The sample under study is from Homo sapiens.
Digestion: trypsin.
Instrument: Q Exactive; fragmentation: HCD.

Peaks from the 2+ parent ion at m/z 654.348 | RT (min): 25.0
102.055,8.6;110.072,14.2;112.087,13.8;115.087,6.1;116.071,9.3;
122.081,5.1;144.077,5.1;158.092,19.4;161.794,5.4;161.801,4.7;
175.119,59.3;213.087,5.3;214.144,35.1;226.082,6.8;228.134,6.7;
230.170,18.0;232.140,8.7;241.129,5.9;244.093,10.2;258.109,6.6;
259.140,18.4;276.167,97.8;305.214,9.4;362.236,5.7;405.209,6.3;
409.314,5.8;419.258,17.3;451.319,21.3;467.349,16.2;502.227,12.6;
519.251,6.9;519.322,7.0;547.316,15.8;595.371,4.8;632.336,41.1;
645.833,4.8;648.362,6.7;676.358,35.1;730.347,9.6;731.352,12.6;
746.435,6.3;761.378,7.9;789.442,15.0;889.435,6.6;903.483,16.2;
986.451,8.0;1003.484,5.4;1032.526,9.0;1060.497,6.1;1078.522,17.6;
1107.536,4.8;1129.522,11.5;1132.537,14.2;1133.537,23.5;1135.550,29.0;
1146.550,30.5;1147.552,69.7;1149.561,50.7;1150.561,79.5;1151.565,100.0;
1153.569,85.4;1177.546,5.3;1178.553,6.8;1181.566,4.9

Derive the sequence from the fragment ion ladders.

At charge 2+, a precursor m/z of 654.348 gives a neutral mass of 1306.681 Da.

y series read C-terminus first; origin at water plus a proton (19.018):
y1 175.119: +156.101 = R
y2 276.167: +101.048 = T
y3 405.209: +129.042 = E
y4 519.251: +114.042 = N
y5 632.336: +113.085 = L/I
y6 761.378: +129.042 = E
y7 889.435: +128.057 = Q
Beyond the last y ion, up to the whole peptide (MH+): 418.25 = N with the terminal +304.21

Stepping through the b ions from the N-terminus, beginning from a proton (1.007):
b1 419.258: +418.251 = N with the terminal +304.21
b2 547.316: +128.058 = Q
b3 676.358: +129.042 = E
b4 789.442: +113.084 = L/I
b5 903.483: +114.041 = N
b6 1032.526: +129.043 = E
What remains between the final b ion and the whole peptide (MH+, less water)? 257.15 = a gap (could be R + T, in either order)

The spectrum is assigned to (+304.21)-NQELNETR, calculated mass 1306.680 Da. These steps cannot tell L from I.

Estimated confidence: confident
Peak annotations: 175.119 [y1+], 276.167 [y2+], 405.209 [y3+], 519.251 [y4+], 632.336 [y5+], 761.378 [y6+], 889.435 [y7+], 419.258 [b1+], 547.316 [b2+], 676.358 [b3+], 789.442 [b4+], 903.483 [b5+], 1032.526 [b6+], 158.092 [y1-NH3+], 259.140 [y2-NH3+], 502.227 [y4-NH3+], 519.322 [a2+], 648.362 [a3+], 645.833 [p-NH3++], 102.055 [immonium E], 112.087 [immonium R-NH3], 305.214 [tag ion]